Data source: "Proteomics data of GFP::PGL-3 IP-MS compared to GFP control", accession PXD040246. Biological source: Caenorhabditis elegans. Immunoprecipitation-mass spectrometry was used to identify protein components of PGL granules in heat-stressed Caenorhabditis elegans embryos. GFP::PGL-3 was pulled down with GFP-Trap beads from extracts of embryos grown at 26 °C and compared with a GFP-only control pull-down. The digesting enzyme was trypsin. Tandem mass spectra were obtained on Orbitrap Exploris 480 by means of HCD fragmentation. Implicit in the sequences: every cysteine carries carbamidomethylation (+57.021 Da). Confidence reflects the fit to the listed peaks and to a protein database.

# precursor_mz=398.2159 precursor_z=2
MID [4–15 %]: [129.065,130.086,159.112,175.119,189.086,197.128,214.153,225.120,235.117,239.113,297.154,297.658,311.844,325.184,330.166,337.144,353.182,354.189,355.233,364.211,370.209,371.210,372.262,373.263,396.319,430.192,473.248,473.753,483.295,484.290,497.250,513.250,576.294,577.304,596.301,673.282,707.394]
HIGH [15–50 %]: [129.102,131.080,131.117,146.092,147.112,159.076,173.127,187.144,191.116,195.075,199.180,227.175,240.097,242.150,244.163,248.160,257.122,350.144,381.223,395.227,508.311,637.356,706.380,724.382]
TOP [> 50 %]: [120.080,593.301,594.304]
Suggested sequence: ASELFTK, probability 99%
PTMs: none; Monoisotopic mass: 794.4174 Da; Share of listed intensity explained: 29%; Cleavages seen: 6 of 6; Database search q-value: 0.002; Protein match: Signal recognition particle 54 kDa protein (CELE_F21D5.7, G5EE80); Protein positions: 392-398
What each peak is: 120.080 (imm(F)) | 724.382 (y6) | 248.160 (y2) | 637.356 (y5) | 131.080 (a2) | 129.102 (y1-H2O) | 395.227 (y3) | 508.311 (y4) | 147.112 (y1) | 159.076 (b2) | 706.380 (y6-H2O) | 130.086 (y1-NH3) | 330.166 (SEL internal)